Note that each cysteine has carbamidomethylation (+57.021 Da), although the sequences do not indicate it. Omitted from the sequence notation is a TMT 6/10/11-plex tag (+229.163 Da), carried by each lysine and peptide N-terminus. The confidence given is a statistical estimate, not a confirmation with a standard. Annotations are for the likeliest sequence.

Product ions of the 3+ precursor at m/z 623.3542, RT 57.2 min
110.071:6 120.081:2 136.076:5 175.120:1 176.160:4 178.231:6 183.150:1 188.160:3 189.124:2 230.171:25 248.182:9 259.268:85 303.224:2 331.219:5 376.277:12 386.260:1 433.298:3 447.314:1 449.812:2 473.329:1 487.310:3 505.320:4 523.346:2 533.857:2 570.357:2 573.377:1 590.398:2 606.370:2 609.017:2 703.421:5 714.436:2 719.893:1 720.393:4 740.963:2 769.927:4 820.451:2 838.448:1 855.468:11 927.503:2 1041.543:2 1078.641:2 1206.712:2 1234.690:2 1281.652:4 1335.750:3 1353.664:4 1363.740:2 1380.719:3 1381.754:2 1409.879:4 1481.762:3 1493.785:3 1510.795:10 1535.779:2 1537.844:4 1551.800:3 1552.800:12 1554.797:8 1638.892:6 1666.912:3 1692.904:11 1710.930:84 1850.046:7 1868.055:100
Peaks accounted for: 376.28 y1, 505.32 y2, 1041.54 y7, 1381.75 y10, 719.89 y11(2+), 1537.84 y12, 331.22 b1, 487.31 b3, 714.44 b5, 1363.74 b11, 303.22 a1, 1335.75 a11, 1868.06 parent, 230.17 whole tag
Candidate: TVGVQLGSIQEEK + a sodium ion in place of a proton (+21.982 Da) (site open)
Match probability: 40%
Precursor neutral mass: 1867.041 Da

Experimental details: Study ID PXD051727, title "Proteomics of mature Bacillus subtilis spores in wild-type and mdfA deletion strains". Sample species: Bacillus subtilis PY79. Recorded for this sample: strain: PY79; material: mature spores; extract: high pH reversed-phase peptide fraction; fraction: 4. Digestion: trypsin. Measured on Orbitrap Fusion.